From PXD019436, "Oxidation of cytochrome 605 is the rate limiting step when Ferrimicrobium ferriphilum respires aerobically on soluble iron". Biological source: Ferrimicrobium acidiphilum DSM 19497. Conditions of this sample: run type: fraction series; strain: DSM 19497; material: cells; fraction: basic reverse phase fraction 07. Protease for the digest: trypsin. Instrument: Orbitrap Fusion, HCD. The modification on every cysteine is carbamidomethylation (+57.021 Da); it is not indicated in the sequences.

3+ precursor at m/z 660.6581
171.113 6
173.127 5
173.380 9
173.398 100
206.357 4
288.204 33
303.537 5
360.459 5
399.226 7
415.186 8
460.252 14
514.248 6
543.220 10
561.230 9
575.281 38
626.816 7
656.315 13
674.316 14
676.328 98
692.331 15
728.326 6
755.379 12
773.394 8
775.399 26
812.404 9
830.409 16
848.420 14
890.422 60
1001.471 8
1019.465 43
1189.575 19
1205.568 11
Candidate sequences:
1. TTTGSMIVGLEDVTDGDIR [confident, 99%]
Monoisotopic mass: 1978.9517 Da
Precursor mass error: +0.4 ppm
Intensity explained: 69%
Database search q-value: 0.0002
Protein: Glutathione import ATP-binding protein GsiA (gsiA2, A0A0D8FYC1)
Taxon: Ferrimicrobium acidiphilum
Residues the ladder does not order: T1-I7, G16-D17, I18-R19
Peak labels:
288.204: y2
460.252: y4
575.281: y5
676.328: y6
775.399: y7
890.422: y8
1019.465: y9
1189.575: y11
692.331: b7
848.420: b9
1205.568: b12
561.230: b6-H2O
674.316: b7-H2O
773.394: b8-H2O
830.409: b9-H2O
171.113: internal-GL
399.226: internal-VGLE
415.186: internal-GLED